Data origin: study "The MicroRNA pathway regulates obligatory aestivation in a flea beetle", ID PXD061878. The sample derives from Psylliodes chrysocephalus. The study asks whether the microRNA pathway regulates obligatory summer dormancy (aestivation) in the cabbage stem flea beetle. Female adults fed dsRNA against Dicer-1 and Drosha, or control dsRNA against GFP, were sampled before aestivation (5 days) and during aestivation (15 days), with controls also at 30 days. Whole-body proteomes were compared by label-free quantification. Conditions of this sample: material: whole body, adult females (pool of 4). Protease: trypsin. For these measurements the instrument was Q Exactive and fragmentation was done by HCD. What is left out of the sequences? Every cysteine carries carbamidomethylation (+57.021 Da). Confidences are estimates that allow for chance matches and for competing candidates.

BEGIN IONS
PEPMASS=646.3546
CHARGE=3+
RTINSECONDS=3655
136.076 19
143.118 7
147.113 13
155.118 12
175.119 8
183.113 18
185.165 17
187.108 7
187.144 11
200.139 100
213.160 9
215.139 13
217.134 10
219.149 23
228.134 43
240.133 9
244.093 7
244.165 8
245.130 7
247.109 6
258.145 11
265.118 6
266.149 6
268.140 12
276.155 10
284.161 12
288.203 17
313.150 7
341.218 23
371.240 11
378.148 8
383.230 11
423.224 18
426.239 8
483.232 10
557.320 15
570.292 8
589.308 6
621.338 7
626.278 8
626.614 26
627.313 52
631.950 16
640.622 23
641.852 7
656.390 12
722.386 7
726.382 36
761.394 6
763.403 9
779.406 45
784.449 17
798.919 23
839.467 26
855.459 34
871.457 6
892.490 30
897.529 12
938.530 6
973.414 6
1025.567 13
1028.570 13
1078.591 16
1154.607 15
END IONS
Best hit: NLLANEKESVLVGFFEK
P(correct): 90%
PTMs: none | Elemental formula: C89H141N21O27 | Mass error: +5.9 ppm | Protein's organism: Psylliodes chrysocephalus | Residues whose order the peaks leave open: N1-L2, N5-E6
Identified fragments:
  147.113 y1+
  185.165 VL-CO internal
  187.108 SV internal
  200.139 a2+
  213.160 VL internal
  228.134 b2+
  244.093 NE internal
  258.145 y2-H2O+
  276.155 y2+
  341.218 b3+
  423.224 y3+
  570.292 y4+
  627.313 y5+
  641.852 y11++
  726.382 y6+
  763.403 y13++
  798.919 y14++
  839.467 y7+
  855.459 y15++
  938.530 y8+
  1025.567 y9+
  1154.607 y10+